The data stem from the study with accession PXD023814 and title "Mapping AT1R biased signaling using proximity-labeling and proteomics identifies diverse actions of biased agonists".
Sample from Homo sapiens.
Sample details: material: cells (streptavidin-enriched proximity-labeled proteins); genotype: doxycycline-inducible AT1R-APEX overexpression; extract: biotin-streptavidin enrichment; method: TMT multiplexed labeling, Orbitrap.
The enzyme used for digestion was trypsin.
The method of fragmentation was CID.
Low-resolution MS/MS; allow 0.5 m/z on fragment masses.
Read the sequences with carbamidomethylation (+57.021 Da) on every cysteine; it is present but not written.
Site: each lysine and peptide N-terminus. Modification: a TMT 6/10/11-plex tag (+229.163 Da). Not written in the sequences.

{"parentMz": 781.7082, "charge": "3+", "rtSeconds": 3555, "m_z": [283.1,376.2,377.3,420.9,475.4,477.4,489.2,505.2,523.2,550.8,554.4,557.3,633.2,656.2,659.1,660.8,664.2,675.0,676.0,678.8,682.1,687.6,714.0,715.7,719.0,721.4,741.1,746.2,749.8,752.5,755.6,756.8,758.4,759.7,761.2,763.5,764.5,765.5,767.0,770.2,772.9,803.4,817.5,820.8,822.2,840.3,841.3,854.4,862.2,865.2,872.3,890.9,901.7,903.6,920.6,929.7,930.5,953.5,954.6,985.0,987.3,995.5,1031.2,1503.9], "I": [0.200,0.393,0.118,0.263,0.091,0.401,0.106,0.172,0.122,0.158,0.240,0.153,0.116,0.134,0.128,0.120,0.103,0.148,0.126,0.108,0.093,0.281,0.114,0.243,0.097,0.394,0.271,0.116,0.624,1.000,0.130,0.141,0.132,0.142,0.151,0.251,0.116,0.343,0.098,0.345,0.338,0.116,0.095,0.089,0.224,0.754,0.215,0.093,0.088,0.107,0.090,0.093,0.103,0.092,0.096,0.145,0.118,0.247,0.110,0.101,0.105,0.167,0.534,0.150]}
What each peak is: y2 = 283.1, y7 = 840.3, y8 = 987.3, b7 = 953.5, b7 2+ = 477.4, b10 2+ = 678.8, b11 2+ = 752.5, b13 2+ = 865.2, b14 2+ = 929.7, b15 2+ = 995.5, b16 2+ = 1031.2, y7 iso1 = 841.3, b7 iso1 = 954.6
Proposed peptides:
* ATPIEVLCENFPEEMATY [90%]
PTMs: only the fixed ones
Molecular formula: C101[13C]4H160N21[15N]O34S2
Mass error: +0.6 ppm
Intensity explained: 32%
Bond coverage: 7 of 17
Measured neutral mass: 2342.103 Da
Order not fixed by the main ion series: A1-L7, C8-N10, P12-E13, T17-Y18